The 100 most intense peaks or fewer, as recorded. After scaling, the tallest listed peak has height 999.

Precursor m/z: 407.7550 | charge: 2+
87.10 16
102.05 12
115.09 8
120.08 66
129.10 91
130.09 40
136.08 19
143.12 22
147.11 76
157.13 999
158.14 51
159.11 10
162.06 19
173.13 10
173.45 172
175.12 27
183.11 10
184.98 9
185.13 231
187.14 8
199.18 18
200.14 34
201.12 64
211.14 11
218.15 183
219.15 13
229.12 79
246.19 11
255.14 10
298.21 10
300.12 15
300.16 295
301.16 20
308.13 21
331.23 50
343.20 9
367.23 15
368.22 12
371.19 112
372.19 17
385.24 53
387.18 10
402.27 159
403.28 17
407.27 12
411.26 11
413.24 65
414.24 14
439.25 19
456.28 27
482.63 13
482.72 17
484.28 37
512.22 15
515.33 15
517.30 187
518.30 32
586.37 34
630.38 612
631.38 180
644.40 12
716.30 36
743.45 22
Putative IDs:
1) AILDALAK (confidence 0.98)
Modifications: none
Share of listed intensity explained: 83%
Bond coverage: 6 of 7
Observed mass: 813.495 Da
Matched peaks:
* 157.13 = a2
* 630.38 = y6
* 300.16 = LDA internal
* 185.13 = b2
* 517.30 = y5
* 218.15 = y2
* 631.38 = y6 M+1
* 402.27 = y4
* 371.19 = DALA internal
* 129.10 = y1-H2O
* 229.12 = LD internal
* 147.11 = y1
* 413.24 = b4
* 201.12 = y2-NH3
* 385.24 = y4-NH3
* 158.14 = a2 M+1
* 331.23 = y3
* 130.09 = y1-NH3
* 484.28 = b5
* 200.14 = y2-H2O
* 518.30 = y5 M+1
* 456.28 = a5
* 301.16 = LDA internal M+1
* 372.19 = DALA internal M+1
* 403.28 = y4 M+1
* 414.24 = b4 M+1
* 219.15 = y2 M+1
* 298.21 = b3

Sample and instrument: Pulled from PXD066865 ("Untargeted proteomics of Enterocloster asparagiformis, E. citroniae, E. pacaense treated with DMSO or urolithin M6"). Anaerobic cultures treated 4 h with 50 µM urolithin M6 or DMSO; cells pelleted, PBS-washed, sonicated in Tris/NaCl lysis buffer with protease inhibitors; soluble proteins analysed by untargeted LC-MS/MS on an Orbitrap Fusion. Recorded for this sample: material: cell lysate; treatment: vehicle (DMSO); time: 4 h. The proteins were cleaved with trypsin. The experiment used Orbitrap Fusion as its mass spectrometer.